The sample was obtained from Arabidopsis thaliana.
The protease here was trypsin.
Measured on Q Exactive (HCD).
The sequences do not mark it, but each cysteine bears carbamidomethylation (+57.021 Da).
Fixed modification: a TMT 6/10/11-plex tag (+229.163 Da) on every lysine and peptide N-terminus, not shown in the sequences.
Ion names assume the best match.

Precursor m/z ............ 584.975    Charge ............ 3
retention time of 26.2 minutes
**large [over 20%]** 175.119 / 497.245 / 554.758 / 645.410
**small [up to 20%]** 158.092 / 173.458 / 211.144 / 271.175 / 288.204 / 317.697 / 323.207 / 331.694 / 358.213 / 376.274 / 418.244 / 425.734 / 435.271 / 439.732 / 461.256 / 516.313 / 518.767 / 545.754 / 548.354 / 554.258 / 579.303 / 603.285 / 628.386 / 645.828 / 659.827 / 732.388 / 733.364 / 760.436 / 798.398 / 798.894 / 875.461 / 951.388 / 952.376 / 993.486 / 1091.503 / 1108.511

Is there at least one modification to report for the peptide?
No, nothing to report.

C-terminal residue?
R, that is, arginine.

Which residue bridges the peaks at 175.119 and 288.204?
Subtraction gives 113.085, which matches the residue mass of leucine or isoleucine (L/I) (113.084).

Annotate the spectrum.
175.119 y(1) +R
288.204 y(2) +L
435.271 y(3) +F
548.354 y(4) +L
645.410 y(5) +P
323.207 y(5)^2
760.436 y(6) +D
875.461 y(7) +D
331.694 b(3)^2 +RFE
439.732 b(5)^2 +SE
993.486 b(6) +D
497.245 b(6)^2
1108.511 b(7) +D
554.758 b(7)^2
603.285 b(8)^2 +P
659.827 b(9)^2 +L
733.364 b(10)^2 +F
158.092 y(1)-NH3
271.175 y(2)-NH3
418.244 y(3)-NH3
628.386 y(5)-NH3
516.313 b(2)-NH3
732.388 b(4)-NH3
545.754 b(7)-H2O^2
579.303 precursor-NH3^3
211.144 PL internal
358.213 PLF internal

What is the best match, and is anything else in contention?
RFESEDDPLFLR
Conf.: 99%
Close rivals: none

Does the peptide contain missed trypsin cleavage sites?
1 missed: after R1.